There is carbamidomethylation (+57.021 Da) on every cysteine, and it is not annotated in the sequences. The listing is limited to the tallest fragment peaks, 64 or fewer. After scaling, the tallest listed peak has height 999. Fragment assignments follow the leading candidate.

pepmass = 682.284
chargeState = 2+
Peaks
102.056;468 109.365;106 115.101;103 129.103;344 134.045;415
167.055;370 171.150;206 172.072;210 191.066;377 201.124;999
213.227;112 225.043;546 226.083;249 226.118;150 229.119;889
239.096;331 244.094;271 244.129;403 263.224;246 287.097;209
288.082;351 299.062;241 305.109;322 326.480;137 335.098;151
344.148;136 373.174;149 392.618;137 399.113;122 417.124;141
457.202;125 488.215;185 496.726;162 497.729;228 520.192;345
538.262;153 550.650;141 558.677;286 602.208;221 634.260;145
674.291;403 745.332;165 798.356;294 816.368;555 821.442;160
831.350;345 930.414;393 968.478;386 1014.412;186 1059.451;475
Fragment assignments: 134.045: y1 +D, 191.066: y2 +G, 305.109: y3 +N, 229.119: b2 +VE, 344.148: b3 +D, 674.291: b6 +KSD, 745.332: b7 +A, 373.174: b7^2, 816.368: b8 +A, 930.414: b9 +N, 1059.451: b10 +E, 287.097: y3-18, 288.082: y3-17, 417.124: y4-17, 602.208: y6-17, 798.356: b8-18, 457.202: b9-17^2, 201.124: a2, 172.072: internal NG, 226.083: internal NE-18, 244.094: internal NE, 244.129: internal DK, 102.056: E immonium
Best candidate: VEDKSDAANENGD (confidence 0.99)
Mods: none | Calculated monoisotopic mass: 1362.5535 Da | From protein: Conserved repeat domain protein (Fjoh_3952, A5FCV7) | Neutral mass: 1362.553 Da | Specificity: one end was not made by the enzyme | Order taken from the database: V1-E2, K4-D6

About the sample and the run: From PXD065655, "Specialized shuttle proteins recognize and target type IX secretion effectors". The sample material stems from Flavobacterium johnsoniae. Experimental condition: strain: CJ1827 (streptomycin-resistant derivative of ATCC 17061); material: cell lysate; medium: Casitone Yeast Extract (CYE); extract: anti-GFP co-immunoprecipitation after DSSO cross-linking. Cleavage enzyme: trypsin. For these measurements the instrument was Q Exactive Plus. Fragment peaks have been charge-reduced to 1+ wherever their charge could be determined.